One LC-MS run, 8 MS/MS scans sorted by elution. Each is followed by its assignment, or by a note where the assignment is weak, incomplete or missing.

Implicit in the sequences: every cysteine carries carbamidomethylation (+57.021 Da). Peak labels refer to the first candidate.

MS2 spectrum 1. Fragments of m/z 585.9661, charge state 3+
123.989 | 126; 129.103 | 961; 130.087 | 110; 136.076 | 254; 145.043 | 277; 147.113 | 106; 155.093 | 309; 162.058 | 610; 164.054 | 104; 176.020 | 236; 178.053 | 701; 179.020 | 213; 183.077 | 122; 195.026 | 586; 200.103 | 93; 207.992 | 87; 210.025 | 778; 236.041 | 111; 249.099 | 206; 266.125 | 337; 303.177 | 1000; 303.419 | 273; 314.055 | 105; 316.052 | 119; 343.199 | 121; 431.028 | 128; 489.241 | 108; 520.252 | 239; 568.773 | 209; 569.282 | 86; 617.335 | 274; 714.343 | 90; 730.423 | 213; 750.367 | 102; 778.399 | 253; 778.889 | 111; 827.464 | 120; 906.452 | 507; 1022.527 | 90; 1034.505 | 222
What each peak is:
136.076  imm(Y)
183.077  b(2)-NH3+
200.103  b(2)+
303.177  y(2)+
489.241  y(4)+
617.335  y(5)+
714.343  y(11)++
730.423  y(6)+
778.399  y(12)++
1022.527  y(8)+
Best hit: AQKYQNEYIKADQR as its M+1 isotope
Confidence in the match: 0.98
Chemical formula: C76H119N23O25; Calculated monoisotopic mass: 1753.8747 Da; Backbone bonds with an ion: 7 of 13; Source protein: Large ribosomal subunit protein uL30 (Dvir\GJ17944, B4M9C2); Organism: Drosophila virilis; Neutral mass: 1754.876 Da (M+1 peak)

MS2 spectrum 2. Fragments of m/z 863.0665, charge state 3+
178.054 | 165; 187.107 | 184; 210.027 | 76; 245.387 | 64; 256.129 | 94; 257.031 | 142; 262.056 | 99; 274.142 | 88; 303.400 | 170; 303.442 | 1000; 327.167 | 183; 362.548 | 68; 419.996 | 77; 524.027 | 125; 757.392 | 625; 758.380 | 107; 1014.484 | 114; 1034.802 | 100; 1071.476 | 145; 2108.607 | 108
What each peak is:
187.107  b(2)+
256.129  b(3)-H2O+
274.142  b(3)+
327.167  b(4)-H2O+
757.392  y(7)+
1071.476  y(19)++
Best hit: SVSAVDGNEQLYHQQGDPQQAGEK as its M+2 isotope
Confidence in the match: 0.60
Neutral mass: 2586.178 Da (M+2 peak)

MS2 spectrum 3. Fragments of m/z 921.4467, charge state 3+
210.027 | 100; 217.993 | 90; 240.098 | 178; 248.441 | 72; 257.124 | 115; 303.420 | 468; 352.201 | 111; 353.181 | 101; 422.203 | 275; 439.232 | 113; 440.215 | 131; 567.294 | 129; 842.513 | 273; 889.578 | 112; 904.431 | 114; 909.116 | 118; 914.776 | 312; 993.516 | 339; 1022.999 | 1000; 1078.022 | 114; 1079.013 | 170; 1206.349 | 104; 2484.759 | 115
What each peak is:
240.098  b(2)-NH3+
257.124  b(2)+
352.201  b(3)-H2O+
353.181  b(3)-NH3+
422.203  y(3)-NH3+
439.232  y(3)+
440.215  b(4)-NH3+
567.294  y(4)+
914.776  prec-H2O+++
993.516  y(8)+
1022.999  y(20)++
1078.022  y(21)-H2O++
Best hit: QQLSMQPAAGSSAGQTSHGQQIQYTR as its M+2 isotope
Confidence in the match: 0.60
Neutral mass: 2761.318 Da (M+2 peak)

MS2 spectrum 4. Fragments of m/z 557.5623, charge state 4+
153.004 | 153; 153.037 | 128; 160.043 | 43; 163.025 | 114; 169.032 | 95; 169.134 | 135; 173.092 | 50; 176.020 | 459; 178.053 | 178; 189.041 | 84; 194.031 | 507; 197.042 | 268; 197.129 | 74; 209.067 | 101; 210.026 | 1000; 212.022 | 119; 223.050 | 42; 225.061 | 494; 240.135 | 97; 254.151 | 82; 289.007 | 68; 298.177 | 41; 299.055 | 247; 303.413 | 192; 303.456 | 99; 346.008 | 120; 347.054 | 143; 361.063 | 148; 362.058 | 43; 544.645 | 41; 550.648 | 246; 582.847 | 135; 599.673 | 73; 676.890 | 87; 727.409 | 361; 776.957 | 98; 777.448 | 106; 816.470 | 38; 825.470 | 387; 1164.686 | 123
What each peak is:
173.092  b(2)+
254.151  b(3)-H2O+
298.177  internal PVT
550.648  y(17)+++
582.847  y(12)++
599.673  y(18)+++
676.890  y(14)++
727.409  y(15)++
816.470  y(17)-H2O++
825.470  y(17)++
1164.686  y(12)+
Best hit: ATVSAFPVTSTPVKARGPPASGK as its M+1 isotope
Confidence in the match: 0.90
Chemical formula: C99H164N28O30; Calculated monoisotopic mass: 2225.2168 Da; Backbone bonds with an ion: 6 of 22; Neutral mass: 2226.220 Da (M+1 peak)

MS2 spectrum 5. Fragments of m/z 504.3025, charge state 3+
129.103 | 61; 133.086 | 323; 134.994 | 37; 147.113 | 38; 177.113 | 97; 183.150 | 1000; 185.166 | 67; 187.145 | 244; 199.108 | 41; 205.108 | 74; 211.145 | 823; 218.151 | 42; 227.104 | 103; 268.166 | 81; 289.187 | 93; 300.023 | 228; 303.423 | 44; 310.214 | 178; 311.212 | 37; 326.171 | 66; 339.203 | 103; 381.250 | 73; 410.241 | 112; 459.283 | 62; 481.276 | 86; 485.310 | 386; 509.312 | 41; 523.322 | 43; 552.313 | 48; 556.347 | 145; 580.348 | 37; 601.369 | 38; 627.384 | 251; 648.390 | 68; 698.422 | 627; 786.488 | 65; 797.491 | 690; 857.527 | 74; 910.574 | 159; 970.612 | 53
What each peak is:
187.145  a(2)+
601.369  y(5)+
648.390  y(12)++
786.488  y(7)+
857.527  y(8)+
970.612  y(9)+
Best hit: TIPEVLAGKDVLVR as its M+1 isotope
Confidence in the match: 0.70
Neutral mass: 1509.886 Da (M+1 peak)

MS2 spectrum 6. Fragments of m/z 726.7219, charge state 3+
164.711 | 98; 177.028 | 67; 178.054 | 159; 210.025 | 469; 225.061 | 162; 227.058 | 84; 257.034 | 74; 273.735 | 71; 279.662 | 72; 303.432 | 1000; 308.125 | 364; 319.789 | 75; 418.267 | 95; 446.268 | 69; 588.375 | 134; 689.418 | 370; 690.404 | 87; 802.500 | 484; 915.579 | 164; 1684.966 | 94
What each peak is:
308.125  b(3)+
418.267  y(4)+
588.375  y(6)+
689.418  y(7)+
802.500  y(8)+
915.579  y(9)+
Best hit: SGYLGPEAASSNQLLTAVTVAK as its M+1 isotope
Confidence in the match: 0.90
Chemical formula: C95H157N25O33; Calculated monoisotopic mass: 2176.1376 Da; Backbone bonds with an ion: 6 of 21; Source protein: Ribosome biogenesis regulatory protein (Dvir\GJ12069, B4LH49); Organism: Drosophila virilis; Neutral mass: 2177.144 Da (M+1 peak)

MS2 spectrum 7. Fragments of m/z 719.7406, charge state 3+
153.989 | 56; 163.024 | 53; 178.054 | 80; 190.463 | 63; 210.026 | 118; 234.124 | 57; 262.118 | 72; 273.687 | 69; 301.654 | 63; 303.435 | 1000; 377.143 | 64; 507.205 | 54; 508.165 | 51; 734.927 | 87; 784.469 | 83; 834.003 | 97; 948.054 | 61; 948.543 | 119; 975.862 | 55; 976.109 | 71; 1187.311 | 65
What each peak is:
234.124  a(2)+
262.118  b(2)+
377.143  b(3)+
734.927  y(12)++
784.469  y(13)++
834.003  y(14)++
948.054  y(16)++
Best hit: NFDIVVKSPELLEIVRER as its M+1 isotope
Confidence in the match: 0.90
Chemical formula: C97H162N26O29; Calculated monoisotopic mass: 2155.2001 Da; Backbone bonds with an ion: 5 of 17; Source protein: Uncharacterized protein, isoform A (Dvir\GJ20678, B4LKV8); Organism: Drosophila virilis; Neutral mass: 2156.200 Da (M+1 peak)

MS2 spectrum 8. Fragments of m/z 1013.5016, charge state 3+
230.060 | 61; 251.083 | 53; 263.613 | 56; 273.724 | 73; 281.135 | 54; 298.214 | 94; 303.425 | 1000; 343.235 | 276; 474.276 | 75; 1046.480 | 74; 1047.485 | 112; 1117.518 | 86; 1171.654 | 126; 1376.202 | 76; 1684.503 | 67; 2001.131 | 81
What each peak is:
298.214  b(3)+
343.235  y(3)+
474.276  y(4)+
1046.480  y(10)+
1047.485  y(10)+ iso1
1117.518  y(11)+
1171.654  b(11)+
Best hit: LALMLSSLRGEIYQDETAADEADAMPVK as its M+1 isotope
Confidence in the match: 0.60
Neutral mass: 3037.483 Da (M+1 peak)

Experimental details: The sample was sourced from Drosophila virilis. The study asks how the dosage compensation complex selects X-chromosome binding sites in Drosophila virilis compared with D. melanogaster. FLAG-tagged virilis MSL2 was affinity-purified and its interacting proteins identified by label-free mass spectrometry against FLAG-only control pull-downs, with 4 biological replicates each. Conditions of this sample: treatment: FLAG pull-down of MSL2vir-FLAG; extract: anti-FLAG affinity purification, on-bead tryptic digest. The peptides result from digestion with trypsin. Fragmentation was carried out by HCD, with Q Exactive HF as the instrument.